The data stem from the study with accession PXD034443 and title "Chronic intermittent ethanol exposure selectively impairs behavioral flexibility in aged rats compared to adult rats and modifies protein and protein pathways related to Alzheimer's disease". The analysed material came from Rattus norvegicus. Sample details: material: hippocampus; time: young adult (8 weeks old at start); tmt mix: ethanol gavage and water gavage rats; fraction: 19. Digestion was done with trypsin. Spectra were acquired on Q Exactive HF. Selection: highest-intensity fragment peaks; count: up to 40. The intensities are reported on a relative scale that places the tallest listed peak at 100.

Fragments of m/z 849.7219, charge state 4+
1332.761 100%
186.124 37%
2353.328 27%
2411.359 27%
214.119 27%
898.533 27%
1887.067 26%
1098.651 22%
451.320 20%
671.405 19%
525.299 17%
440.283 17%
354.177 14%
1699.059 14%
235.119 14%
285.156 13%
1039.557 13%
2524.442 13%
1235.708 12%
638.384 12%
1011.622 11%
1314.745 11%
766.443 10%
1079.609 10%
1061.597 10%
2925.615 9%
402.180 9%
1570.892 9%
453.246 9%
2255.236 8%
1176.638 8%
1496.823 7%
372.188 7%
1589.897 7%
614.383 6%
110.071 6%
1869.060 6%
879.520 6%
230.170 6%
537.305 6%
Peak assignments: 110.071 is imm. H; 235.119 is int PH; 285.156 is int ING; 402.180 is int C[Carbamidomethyl]LQ; 451.320 is y1; 614.383 is y2; 671.405 is y3; 898.533 is y5; 1011.622 is y6; 1098.651 is y7; 1176.638 is b8; 1235.708 is y8; 1314.745 is y9-H2O; 1332.761 is y9; 1589.897 is y12; 1869.060 is y15-H2O; 1887.067 is y15
Top candidate: [TMTpro]-NVASVC[Carbamidomethyl]LQIGYPTVASVPHSIINGYK[TMTpro]
ID confidence: 0.90
Could also be: -
Modifications: a TMTpro tag on the N-terminus, carbamidomethylation on C6 and a TMTpro tag on K26
Theoretical neutral mass: 3394.8568 Da
Matched intensity: 50%
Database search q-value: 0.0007
Protein: Large ribosomal subunit protein uL10 (Rplp0, P19945)
Position in protein: 221-246
Protein's organism: Rattus norvegicus
Order not shown by the fragments: N1-Q8, I9-Y11, P12-V14, A15-V17, I22-N23